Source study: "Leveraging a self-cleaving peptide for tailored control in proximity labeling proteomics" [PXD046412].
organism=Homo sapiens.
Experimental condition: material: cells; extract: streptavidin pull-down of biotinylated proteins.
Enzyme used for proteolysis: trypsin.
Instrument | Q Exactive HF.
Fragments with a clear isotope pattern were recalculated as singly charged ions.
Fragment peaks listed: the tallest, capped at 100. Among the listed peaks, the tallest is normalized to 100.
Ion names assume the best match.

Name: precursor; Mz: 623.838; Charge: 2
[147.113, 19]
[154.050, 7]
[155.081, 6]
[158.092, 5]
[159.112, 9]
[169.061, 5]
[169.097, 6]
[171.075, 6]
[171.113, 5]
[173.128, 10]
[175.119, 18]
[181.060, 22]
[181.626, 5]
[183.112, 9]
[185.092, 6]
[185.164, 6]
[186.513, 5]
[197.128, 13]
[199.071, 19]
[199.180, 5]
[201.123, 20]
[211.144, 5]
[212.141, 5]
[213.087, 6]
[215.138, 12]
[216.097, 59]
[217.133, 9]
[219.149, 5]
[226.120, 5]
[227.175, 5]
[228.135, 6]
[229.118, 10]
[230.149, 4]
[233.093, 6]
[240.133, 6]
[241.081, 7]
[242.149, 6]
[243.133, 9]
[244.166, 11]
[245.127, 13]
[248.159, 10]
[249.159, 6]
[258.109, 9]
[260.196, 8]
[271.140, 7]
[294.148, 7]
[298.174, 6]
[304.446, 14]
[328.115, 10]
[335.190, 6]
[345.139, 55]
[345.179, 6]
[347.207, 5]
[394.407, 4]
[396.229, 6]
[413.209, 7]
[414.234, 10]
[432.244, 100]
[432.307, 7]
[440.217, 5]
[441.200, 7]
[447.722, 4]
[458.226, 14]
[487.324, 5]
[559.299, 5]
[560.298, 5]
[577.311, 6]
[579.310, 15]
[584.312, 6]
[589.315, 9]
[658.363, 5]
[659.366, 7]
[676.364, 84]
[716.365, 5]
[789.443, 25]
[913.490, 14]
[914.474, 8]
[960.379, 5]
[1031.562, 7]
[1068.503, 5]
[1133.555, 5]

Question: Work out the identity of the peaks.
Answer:
m/z 147.113: y1
m/z 185.092: internal PS
m/z 199.071: b2-NH3
m/z 199.180: internal II-CO
m/z 211.144: internal IP
m/z 215.138: internal EI-CO
m/z 216.097: b2
m/z 217.133: internal PF-CO
m/z 227.175: internal II
m/z 230.149: y2-H2O
m/z 243.133: internal EI
m/z 245.127: internal PF
m/z 248.159: y2
m/z 258.109: internal QE
m/z 328.115: b3-NH3
m/z 335.190: y3
m/z 345.139: b3
m/z 414.234: y4-H2O
m/z 432.244: y4
m/z 440.217: b4-H2O
m/z 441.200: b4-NH3
m/z 458.226: b4
m/z 579.310: y5
m/z 658.363: y6-H2O
m/z 676.364: y6
m/z 789.443: y7
m/z 1031.562: y9

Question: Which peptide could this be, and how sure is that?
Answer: SQEIIPFPSTK (secure)

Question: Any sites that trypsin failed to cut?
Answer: None were missed.

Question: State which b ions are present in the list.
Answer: b2, b3 and b4.

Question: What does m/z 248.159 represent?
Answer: You are looking at y2 at m/z 248.159, which corresponds to the last 2 residues (TK), charge 1+.

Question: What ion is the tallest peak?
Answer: mz=432.244; ion=y4; description=the last 4 residues (PSTK), charge 1+